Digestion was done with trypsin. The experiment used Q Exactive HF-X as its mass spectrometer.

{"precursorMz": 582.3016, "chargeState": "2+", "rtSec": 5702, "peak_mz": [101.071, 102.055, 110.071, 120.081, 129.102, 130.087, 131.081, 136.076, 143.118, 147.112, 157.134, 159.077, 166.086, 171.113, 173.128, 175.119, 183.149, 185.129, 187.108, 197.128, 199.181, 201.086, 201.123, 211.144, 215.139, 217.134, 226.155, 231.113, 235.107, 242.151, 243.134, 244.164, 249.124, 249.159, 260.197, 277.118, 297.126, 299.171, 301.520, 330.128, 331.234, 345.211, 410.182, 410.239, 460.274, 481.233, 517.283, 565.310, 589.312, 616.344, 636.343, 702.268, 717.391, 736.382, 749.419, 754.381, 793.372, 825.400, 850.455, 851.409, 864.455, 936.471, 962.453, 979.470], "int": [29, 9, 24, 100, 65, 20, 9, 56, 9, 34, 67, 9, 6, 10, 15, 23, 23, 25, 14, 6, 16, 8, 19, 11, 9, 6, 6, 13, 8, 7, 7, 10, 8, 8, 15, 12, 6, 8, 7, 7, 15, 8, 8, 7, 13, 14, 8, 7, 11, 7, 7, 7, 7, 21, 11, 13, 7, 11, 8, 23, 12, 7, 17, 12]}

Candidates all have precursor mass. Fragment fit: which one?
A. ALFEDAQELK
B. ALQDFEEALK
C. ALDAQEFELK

B, which is ALQDFEEALK. Count the b and y ions that match: 4 for A, 9 for B and 5 for C.

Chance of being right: 99%
Fragment ions: y1 147.112, y2 260.197, y3 331.234, y4 460.274, y5 589.312, y6 736.382, y7 851.409, y8 979.470, b2 185.129, y1-H2O 129.102, y1-NH3 130.087, y8-NH3 962.453, y8-H2O²⁺ 481.233, a2 157.134, internal-EEA 330.128, imm Q 101.071, imm E 102.055, imm F 120.081